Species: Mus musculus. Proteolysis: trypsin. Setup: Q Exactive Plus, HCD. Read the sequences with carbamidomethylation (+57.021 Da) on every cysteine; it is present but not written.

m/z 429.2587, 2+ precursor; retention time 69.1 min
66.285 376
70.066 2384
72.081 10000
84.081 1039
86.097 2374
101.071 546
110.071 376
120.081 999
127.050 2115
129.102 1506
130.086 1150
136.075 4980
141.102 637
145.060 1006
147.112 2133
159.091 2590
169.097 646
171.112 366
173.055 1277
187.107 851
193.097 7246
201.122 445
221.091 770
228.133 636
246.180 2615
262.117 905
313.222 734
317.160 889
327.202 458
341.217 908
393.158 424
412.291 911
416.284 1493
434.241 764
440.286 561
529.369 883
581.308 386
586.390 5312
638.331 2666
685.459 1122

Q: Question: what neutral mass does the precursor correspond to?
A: By the relation M = (m/z − 1.00728) × 2, M is 856.503 Da.

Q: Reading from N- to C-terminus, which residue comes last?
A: That is lysine (K).

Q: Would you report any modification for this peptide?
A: Nope.

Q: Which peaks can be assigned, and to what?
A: [(147.112, "y1 +K"), (246.180, "y2 +V"), (416.284, "y4 +GL"), (529.369, "y5 +L"), (586.390, "y6 +G"), (685.459, "y7 +V"), (173.055, "b2 +GD"), (129.102, "y1-H2O"), (130.086, "y1-NH3"), (145.060, "a2"), (171.112, "internal-GL"), (228.133, "internal-GLG"), (327.202, "internal-VGLG"), (341.217, "internal-GLGL"), (72.081, "immonium V"), (84.081, "immonium K-NH3"), (86.097, "immonium L/I")]

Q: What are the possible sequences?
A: GDVGLGLVK
Assignment confidence: confident, 99%

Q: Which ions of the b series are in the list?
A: b2.

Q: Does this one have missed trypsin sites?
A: The peptide contains none.

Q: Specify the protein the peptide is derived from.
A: Staphylococcal nuclease domain-containing protein 1 (Snd1, Q78PY7), residues 849 to 857.

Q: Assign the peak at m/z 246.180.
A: At m/z 246.180 the ion is y2, which denotes the last 2 residues (VK), charge 1+.